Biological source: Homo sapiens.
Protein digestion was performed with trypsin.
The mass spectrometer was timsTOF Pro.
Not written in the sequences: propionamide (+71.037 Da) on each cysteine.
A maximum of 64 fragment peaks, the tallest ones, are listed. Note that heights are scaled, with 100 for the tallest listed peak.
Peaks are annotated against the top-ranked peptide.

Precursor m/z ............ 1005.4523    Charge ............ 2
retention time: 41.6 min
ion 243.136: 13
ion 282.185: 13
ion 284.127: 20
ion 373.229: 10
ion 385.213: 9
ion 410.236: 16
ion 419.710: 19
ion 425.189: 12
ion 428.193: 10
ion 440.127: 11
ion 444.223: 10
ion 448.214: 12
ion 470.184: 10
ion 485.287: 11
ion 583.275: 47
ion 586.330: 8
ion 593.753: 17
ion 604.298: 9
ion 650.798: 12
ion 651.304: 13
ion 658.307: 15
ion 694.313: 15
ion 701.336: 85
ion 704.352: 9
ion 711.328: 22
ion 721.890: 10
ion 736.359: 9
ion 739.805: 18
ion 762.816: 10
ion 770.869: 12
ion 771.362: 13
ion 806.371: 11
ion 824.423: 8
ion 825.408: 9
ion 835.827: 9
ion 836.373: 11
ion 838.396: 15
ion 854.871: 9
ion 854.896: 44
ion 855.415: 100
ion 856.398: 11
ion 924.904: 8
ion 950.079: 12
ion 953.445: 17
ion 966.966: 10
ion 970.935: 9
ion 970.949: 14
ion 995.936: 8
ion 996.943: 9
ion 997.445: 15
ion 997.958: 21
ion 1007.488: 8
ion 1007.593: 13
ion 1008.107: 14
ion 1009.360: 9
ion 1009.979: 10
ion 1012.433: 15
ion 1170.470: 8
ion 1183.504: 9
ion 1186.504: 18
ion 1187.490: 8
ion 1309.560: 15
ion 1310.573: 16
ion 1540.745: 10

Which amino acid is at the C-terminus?
Arginine (R)

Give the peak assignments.
y5	604.298
y6	701.336
y7	838.396
y8	1012.433
y9	1186.504
y9(2+)	593.753
y12	1540.745
y12(2+)	770.869
y13(2+)	806.371
y14(2+)	854.896
b5	470.184
b6	583.275
b7	711.328
b8	824.423
b11	1309.560
b7-NH3	694.313
precursor-NH3(2+)	996.943
int PALQ	410.236
precursor-NH3(2+) 13C	997.445
b11 13C	1310.573

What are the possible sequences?
GEDPALQICCHPGCTPR [firm, 99%]

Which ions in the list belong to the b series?
b5, b6, b7, b8 and b11.